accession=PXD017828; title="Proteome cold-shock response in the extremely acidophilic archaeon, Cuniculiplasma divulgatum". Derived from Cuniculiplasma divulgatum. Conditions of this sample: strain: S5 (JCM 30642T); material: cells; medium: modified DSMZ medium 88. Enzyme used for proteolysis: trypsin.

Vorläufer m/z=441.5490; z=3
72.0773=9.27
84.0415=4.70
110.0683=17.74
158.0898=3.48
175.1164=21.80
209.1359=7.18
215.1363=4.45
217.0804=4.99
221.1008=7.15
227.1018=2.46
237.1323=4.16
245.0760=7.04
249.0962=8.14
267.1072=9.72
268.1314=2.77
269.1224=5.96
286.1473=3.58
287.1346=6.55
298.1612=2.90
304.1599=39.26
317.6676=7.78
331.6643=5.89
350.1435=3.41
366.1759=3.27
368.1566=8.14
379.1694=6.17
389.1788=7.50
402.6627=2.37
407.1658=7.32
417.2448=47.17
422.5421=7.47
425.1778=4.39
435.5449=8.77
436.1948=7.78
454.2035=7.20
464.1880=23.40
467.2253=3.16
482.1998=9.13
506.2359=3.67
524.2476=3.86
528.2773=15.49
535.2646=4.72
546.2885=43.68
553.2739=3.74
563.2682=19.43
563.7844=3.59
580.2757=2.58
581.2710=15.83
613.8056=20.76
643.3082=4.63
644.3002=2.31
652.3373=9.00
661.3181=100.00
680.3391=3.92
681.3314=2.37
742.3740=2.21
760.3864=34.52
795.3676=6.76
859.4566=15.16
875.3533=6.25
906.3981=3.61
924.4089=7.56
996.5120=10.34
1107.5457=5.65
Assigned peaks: 175.1164 is y1 +R; 304.1599 is y2 +E; 417.2448 is y3 +I; 546.2885 is y4 +E; 661.3181 is y5 +D; 760.3864 is y6 +V; 859.4566 is y7 +V; 996.5120 is y8 +H; 1107.5457 is y9 +E[Dehydrated]; 422.5421 is y11+++ +GT; 464.1880 is b5; 563.2682 is b6 +V; 331.6643 is b7++ +V; 389.1788 is b8++ +D; 906.3981 is b9 +E; 158.0898 is y1-NH3; 286.1473 is y2-H2O; 287.1346 is y2-NH3; 528.2773 is y4-H2O; 643.3082 is y5-H2O; 644.3002 is y5-NH3; 742.3740 is y6-H2O; 436.1948 is a5; 535.2646 is a6; 435.5449 is parent-H2O+++; 217.0804 is int DE-CO; 245.0760 is int DE; 249.0962 is int E[Dehydrated]H; 350.1435 is int TE[Dehydrated]H; 407.1658 is int GTE[Dehydrated]H
Proposed peptides:
- GGTE[Dehydrated]HVVDEIER: low
- GGT[Dehydrated]EHVVDEIER: very low
Positional isomers that this scan does not fully resolve.
Observed mass: 1321.625 Da